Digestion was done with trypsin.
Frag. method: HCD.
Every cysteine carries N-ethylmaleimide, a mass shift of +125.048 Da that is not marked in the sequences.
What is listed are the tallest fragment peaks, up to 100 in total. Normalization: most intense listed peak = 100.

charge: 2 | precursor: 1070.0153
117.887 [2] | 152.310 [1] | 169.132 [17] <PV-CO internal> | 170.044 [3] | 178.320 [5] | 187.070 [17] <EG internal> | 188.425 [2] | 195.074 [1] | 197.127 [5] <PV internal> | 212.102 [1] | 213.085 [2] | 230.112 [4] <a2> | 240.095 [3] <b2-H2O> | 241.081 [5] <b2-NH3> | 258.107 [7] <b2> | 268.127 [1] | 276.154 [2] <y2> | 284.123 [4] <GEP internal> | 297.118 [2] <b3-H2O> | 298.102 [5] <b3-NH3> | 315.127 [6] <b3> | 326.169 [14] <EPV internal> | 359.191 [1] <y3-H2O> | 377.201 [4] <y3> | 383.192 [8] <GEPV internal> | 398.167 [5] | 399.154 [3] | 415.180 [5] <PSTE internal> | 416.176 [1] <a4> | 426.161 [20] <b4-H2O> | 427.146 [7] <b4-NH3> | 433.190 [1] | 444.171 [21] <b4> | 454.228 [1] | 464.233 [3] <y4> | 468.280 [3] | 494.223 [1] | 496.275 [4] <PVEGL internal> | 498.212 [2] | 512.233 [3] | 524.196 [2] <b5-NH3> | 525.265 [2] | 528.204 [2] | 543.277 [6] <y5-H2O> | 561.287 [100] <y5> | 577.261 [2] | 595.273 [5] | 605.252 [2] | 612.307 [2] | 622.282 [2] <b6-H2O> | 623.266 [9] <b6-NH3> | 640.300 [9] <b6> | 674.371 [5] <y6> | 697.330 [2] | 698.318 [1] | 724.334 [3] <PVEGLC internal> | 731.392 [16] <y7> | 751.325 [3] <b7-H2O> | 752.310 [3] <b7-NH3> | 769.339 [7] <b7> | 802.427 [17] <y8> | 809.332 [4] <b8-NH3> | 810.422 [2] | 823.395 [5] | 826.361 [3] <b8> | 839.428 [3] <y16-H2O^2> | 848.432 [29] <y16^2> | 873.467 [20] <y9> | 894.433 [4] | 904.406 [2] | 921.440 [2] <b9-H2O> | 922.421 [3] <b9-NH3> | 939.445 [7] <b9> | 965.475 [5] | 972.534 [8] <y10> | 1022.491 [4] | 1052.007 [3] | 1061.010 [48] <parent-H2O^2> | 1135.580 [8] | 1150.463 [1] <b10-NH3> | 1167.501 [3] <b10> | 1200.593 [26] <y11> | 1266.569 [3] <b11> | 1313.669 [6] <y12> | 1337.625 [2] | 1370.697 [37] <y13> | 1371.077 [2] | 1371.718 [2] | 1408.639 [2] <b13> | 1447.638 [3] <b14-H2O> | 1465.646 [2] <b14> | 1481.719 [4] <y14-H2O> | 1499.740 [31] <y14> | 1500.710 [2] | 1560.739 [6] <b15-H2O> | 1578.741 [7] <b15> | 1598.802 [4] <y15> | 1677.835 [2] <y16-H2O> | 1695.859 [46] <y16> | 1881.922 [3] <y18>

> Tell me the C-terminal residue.
Lysine, symbol K.

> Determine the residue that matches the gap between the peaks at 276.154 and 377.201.
Spacing 101.047 -> threonine (T), residue mass 101.048.

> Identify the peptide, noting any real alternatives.
QEGEPVEGLCVAAGIPSTEK (99%)